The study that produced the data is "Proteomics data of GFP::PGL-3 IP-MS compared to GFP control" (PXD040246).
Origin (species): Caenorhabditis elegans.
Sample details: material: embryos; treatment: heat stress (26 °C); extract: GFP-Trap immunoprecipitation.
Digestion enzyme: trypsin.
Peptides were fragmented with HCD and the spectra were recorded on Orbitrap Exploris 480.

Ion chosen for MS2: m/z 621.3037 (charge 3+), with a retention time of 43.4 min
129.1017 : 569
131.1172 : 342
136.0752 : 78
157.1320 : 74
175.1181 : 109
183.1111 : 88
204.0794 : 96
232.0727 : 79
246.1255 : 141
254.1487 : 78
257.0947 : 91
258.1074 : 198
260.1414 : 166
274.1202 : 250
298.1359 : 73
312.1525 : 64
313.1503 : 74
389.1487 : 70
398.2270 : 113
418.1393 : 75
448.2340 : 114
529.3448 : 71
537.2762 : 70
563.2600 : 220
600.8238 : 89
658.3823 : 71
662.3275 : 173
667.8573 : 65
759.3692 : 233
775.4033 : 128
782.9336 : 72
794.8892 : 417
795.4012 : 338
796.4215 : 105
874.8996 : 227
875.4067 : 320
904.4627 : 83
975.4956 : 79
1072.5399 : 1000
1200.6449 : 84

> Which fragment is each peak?
175.1181 -> y1 +R; 448.2340 -> y3 +C(+57.02)L; 563.2600 -> y4 +D; 662.3275 -> y5 +V; 775.4033 -> y6 +L; 904.4627 -> y7 +E; 975.4956 -> y8 +A; 1072.5399 -> y9 +P; 1200.6449 -> y10 +K; 600.8238 -> y10 2+; 759.3692 -> y13 2+ +GEM; 794.8892 -> y14 2+ +A; 874.8996 -> y15 2+ +C(+57.02); 274.1202 -> b2 +IC(+57.02); 246.1255 -> a2; 204.0794 -> int. C(+57.02)A-CO; 232.0727 -> int. C(+57.02)A; 258.1074 -> int. AGE; 260.1414 -> int. MK; 298.1359 -> int. PAE; 389.1487 -> int. DC(+57.02)L; 418.1393 -> int. C(+57.02)AGE; 875.4067 -> y15 2+ 13C

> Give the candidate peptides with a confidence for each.
IC(+57.02)AGEMKPAELVDC(+57.02)LR
Match confidence: 99%
Lower-ranked matches: nothing close

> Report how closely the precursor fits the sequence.
Using the theoretical m/z of 621.3038, one obtains an error of -0.2 ppm.

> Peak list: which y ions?
y1, y3, y4, y5, y6, y7, y8, y9, y10, y13, y14 and y15.

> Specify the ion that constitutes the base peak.
The peak at m/z 1072.5399 is y9: the last 9 residues (PAELVDCLR), charge 1+.